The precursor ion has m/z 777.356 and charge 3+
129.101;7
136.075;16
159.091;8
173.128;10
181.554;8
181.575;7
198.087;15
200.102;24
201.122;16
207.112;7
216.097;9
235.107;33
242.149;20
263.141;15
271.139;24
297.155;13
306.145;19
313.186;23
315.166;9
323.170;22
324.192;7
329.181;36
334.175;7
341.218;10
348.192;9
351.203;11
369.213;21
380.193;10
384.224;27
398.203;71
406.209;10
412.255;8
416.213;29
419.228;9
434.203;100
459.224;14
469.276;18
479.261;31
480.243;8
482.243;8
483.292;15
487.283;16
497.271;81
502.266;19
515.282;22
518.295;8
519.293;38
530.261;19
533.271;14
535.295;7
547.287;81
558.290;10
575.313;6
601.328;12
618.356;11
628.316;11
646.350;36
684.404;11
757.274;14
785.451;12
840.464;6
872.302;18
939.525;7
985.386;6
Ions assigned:
757.274 → y5
872.302 → y6 +N[+0.9840]
985.386 → y7 +I
684.404 → b6
785.451 → b7 +T
939.525 → b9 +PG
384.224 → b7-H2O(2+)
136.075 → immonium Y
First choice: RLTVVDTPGYGDAIN[+0.9840]C[+57.0215]RDC[+57.0215]F (prob. 0.90)
PTMs: deamidation on N15, carbamidomethylation on C16 and carbamidomethylation on C19
Calculated monoisotopic mass: 2329.0467 Da
Share of listed intensity explained: 9%
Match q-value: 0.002
From protein: Septin-2 (SEPTIN2, Q15019)
Taxon: Homo sapiens
Order not shown by the fragments: R1-D6, P8-G9, Y10-A13, C16-F20

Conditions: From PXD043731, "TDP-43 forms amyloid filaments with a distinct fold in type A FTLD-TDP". The sample analysed here came from Homo sapiens. Digestion: chymotrypsin. Acquired on Orbitrap Eclipse with HCD.